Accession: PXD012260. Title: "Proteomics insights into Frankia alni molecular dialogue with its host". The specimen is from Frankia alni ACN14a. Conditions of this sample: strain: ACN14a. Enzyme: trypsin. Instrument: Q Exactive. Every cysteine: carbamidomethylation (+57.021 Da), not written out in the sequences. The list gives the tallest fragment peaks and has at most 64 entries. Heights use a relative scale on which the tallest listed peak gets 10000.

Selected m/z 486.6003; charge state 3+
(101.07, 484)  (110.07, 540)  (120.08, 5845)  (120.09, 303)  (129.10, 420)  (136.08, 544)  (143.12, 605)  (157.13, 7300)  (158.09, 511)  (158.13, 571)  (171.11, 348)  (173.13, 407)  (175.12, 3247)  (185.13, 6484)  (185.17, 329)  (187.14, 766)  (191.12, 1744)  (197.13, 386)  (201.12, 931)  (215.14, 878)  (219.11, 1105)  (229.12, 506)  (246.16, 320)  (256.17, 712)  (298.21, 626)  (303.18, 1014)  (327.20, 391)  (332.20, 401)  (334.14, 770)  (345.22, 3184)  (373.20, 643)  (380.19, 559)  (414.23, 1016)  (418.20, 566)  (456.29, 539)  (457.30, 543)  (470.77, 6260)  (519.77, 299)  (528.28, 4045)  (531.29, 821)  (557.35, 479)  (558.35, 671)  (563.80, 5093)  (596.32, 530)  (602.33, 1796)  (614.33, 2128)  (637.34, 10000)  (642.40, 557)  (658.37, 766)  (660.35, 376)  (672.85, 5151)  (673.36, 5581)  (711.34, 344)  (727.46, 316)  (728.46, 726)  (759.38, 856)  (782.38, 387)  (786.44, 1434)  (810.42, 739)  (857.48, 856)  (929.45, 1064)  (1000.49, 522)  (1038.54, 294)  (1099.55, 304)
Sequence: LAFADLGRPGDVAR
Chance of being right: 99%
Mods: none
Share of listed intensity explained: 71%
Bond coverage: 10 of 13
Neutral mass: 1456.779 Da
Order not shown by the fragments: G7-R8, P9-D11
Assigned peaks:
(101.07, 484) [?]  (110.07, 540) [?]  (120.08, 5845) [immonium F]  (120.09, 303) [?]  (129.10, 420) [?]  (136.08, 544) [?]  (143.12, 605) [int. LG-CO]  (157.13, 7300) [a2+]  (158.09, 511) [y1-NH3+]  (158.13, 571) [a2+ 13C]  (171.11, 348) [int. LG]  (173.13, 407) [?]  (175.12, 3247) [y1+]  (185.13, 6484) [b2+]  (185.17, 329) [?]  (187.14, 766) [?]  (191.12, 1744) [int. AF-CO]  (197.13, 386) [?]  (201.12, 931) [int. DL-CO]  (215.14, 878) [?]  (219.11, 1105) [int. AF]  (229.12, 506) [int. DL]  (246.16, 320) [y2+]  (256.17, 712) [?]  (298.21, 626) [?]  (303.18, 1014) [?]  (327.20, 391) [?]  (332.20, 401) [b3+]  (334.14, 770) [int. FAD]  (345.22, 3184) [y3+]  (373.20, 643) [?]  (380.19, 559) [?]  (414.23, 1016) [y8++]  (418.20, 566) [?]  (456.29, 539) [?]  (457.30, 543) [?]  (470.77, 6260) [y9++]  (519.77, 299) [y10-NH3++]  (528.28, 4045) [y10++]  (531.29, 821) [?]  (557.35, 479) [?]  (558.35, 671) [?]  (563.80, 5093) [y11++]  (596.32, 530) [y6-H2O+]  (602.33, 1796) [?]  (614.33, 2128) [y6+]  (637.34, 10000) [y12++]  (642.40, 557) [?]  (658.37, 766) [?]  (660.35, 376) [?]  (672.85, 5151) [y13++]  (673.36, 5581) [?]  (711.34, 344) [?]  (727.46, 316) [?]  (728.46, 726) [?]  (759.38, 856) [?]  (782.38, 387) [?]  (786.44, 1434) [?]  (810.42, 739) [y8-NH3+]  (857.48, 856) [?]  (929.45, 1064) [?]  (1000.49, 522) [?]  (1038.54, 294) [y10-NH3+]  (1099.55, 304) [?]
Probably co-isolated: IALAALDAGR [z=2] - 298.21 (b3+), 303.18 (y3+), 418.20 (y4+), 531.29 (y5+), 602.33 (y6+), 673.36 (y7+), 786.44 (y8+), 857.48 (y9+)